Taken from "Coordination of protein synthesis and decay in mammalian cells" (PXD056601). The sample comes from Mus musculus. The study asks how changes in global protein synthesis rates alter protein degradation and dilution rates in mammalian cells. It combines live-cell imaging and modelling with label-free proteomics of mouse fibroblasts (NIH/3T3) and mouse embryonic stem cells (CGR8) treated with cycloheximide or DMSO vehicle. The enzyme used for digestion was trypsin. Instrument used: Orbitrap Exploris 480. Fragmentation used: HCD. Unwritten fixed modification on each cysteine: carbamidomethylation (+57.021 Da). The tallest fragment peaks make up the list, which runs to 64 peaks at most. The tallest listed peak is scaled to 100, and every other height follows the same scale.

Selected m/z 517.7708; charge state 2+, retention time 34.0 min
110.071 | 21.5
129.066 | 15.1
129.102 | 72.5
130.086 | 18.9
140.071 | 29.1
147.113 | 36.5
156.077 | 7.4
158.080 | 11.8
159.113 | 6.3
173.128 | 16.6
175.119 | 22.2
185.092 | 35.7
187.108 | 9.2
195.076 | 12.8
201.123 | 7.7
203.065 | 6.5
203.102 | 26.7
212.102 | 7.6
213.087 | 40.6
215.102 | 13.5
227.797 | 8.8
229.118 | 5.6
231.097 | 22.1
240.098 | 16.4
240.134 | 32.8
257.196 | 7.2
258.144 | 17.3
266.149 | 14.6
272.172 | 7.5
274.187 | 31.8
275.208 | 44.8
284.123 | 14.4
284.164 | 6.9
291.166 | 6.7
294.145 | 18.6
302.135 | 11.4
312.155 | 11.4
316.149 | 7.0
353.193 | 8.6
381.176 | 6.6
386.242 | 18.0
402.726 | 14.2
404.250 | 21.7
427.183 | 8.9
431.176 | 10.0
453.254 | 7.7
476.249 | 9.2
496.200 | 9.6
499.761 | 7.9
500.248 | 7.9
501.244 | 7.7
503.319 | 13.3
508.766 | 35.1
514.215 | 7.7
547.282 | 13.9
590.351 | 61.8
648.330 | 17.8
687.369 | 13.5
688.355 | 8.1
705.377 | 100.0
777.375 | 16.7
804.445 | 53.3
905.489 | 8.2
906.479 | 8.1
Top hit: ETVDSVEKK [confident, 99%]
Modified residues: none; Chemical formula: C43H75N11O18; Monoisotopic mass: 1033.5292 Da; Mass error: -2.0 ppm; Explained intensity: 68%; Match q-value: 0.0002; Protein match: Laminin subunit beta-1 (Lamb1, P02469); Residues: 1218-1226; Organism: Mus musculus; Precursor neutral mass: 1033.527 Da; Order not fixed by the main ion series: none
Peak assignments: y6 = 705.377, y1-H2O = 129.102, y5 = 590.351, y7 = 804.445, y2 = 275.208, b2-H2O = 213.087, y1 = 147.113, precursor-H2O++ = 508.766, internal EK-H2O = 240.134, a2 = 203.102, b2 = 231.097, y3 = 404.250, y1-NH3 = 130.086, y3-H2O = 386.242, internal EK = 258.144, internal TV-CO = 173.128, internal VDS-H2O = 284.123, y7++ = 402.726, internal VD = 215.102, y6-H2O = 687.369, y4 = 503.319, b3-H2O = 312.155, internal VDS = 302.135, internal DSVE = 431.176, internal SV = 187.108, b4-H2O = 427.183, y6++ = 353.193, y8 = 905.489, y6-NH3 = 688.355, y8++ = 453.254, internal TV = 201.123, b5-H2O = 514.215, y2-H2O = 257.196, internal TVD = 316.149, internal DS = 203.065, internal SV-CO = 159.113, internal VE = 229.118